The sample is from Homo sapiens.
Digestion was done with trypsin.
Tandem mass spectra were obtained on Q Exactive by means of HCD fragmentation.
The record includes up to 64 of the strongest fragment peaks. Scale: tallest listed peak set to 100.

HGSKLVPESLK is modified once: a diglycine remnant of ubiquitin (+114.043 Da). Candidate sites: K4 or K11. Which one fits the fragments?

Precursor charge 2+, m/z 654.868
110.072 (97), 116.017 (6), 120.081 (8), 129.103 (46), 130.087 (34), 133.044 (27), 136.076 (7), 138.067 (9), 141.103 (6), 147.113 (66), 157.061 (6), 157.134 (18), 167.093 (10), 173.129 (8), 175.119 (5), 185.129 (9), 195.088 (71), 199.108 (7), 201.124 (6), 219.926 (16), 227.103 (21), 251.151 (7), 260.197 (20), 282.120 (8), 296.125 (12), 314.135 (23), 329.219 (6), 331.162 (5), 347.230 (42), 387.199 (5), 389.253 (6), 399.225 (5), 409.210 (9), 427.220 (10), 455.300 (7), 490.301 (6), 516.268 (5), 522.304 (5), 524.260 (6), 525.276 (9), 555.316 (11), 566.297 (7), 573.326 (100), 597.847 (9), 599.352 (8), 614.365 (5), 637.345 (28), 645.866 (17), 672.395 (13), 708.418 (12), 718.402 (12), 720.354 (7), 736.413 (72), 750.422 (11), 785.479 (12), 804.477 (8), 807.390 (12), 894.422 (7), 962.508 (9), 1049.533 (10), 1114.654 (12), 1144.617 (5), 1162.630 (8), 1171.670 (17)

K4 is the modified position, so the peptide reads HGSK[GG]LVPESLK. The signal assigned to y1 at 147.113, y5 at 573.326 and b6 at 736.413 is compatible with K4 and not with K11.

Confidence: almost certain, 99%
Peak annotations: 110.072 immonium H | 129.103 y1-H2O | 130.087 y1-NH3 | 147.113 y1 | 167.093 a2 | 173.129 internal SL-CO | 195.088 b2 | 199.108 internal PE-CO | 201.124 internal SL | 227.103 internal PE | 260.197 y2 | 282.120 b3 | 296.125 internal PES-H2O | 314.135 internal PES | 329.219 y3-H2O | 347.230 y3 | 387.199 internal GSK[GG] | 427.220 internal PESL | 455.300 internal K[GG]LV | 516.268 b9-H2O++ | 524.260 b4 | 525.276 b9++ | 555.316 y5-H2O | 573.326 y5 | 637.345 b5 | 645.866 precursor-H2O++ | 672.395 y6 | 708.418 a6 | 718.402 b6-H2O | 736.413 b6 | 785.479 y7 | 962.508 b8 | 1049.533 b9 | 1114.654 y9 | 1144.617 b10-H2O | 1162.630 b10 | 1171.670 y10